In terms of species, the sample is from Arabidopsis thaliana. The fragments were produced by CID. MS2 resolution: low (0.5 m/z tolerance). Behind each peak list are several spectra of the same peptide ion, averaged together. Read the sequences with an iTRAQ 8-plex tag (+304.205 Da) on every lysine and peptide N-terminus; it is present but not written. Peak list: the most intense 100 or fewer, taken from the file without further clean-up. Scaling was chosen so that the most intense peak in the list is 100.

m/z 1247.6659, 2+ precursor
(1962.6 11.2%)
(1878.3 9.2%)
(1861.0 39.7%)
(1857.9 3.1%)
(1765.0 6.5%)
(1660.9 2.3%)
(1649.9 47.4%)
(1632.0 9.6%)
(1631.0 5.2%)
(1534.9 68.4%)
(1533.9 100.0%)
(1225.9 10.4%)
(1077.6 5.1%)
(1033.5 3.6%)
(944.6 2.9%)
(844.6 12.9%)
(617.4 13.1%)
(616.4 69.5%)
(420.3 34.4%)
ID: DITPDDKQELDEALQR (90%)
Mods: only the fixed ones; Theoretical neutral mass: 2493.3172 Da; Explained intensity: 75%; Bond coverage: 4 of 15; Order not shown by the fragments: I2-T3, P4-D6, K7-E9, L10-R16
Fragment ions: 844.6 -> y7, 1533.9 -> y10, 1861.0 -> y13, 420.3 -> b1, 1631.0 -> y11-H2O, 1632.0 -> y11-NH3, 944.6 -> b6-NH3, 616.4 -> y5 or b3-H2O, 1534.9 -> y10 13C